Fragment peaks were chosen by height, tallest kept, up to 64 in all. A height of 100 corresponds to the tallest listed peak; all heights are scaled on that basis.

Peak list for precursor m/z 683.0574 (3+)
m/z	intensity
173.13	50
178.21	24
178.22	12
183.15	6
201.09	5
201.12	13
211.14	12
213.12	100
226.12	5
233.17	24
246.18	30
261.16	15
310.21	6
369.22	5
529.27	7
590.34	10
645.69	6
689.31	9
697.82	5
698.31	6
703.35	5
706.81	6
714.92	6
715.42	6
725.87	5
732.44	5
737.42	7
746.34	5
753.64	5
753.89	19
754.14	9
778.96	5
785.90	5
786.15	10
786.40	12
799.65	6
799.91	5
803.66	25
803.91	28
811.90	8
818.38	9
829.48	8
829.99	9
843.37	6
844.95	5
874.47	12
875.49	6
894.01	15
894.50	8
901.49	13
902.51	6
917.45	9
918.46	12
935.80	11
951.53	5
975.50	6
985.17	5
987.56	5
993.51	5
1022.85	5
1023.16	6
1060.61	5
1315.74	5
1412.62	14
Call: LFETKITQVLHFTKDVK
Reliability: firm
Mods: none
Molecular formula: C96H155N23O26
Calculated monoisotopic mass: 2046.1514 Da
Precursor mass error: -0.5 ppm
Backbone bonds with an ion: 9 of 16
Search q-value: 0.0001
Observed mass: 2046.150 Da
Marked peaks:
246.18 y2
233.17 a2
261.16 b2
894.01 y15(2+)
901.49 b15(2+)
874.47 y7
829.99 y14(2+)+i
829.48 y14(2+)
737.42 y6
715.42 y12(2+)+i
714.92 y12(2+)
987.56 y8
778.96 y13(2+)
1315.74 y11
1060.61 b9
732.44 b6

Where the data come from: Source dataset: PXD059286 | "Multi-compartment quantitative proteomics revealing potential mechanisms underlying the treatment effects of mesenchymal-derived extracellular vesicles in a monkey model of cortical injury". The sample was sourced from Macaca mulatta. Sample conditions: material: depleted plasma; health: cortical injury of primary motor cortex; time: 14 days after injury (before second infusion). Protease: trypsin. Fragmentation by HCD; spectra measured on Orbitrap Fusion Lumos.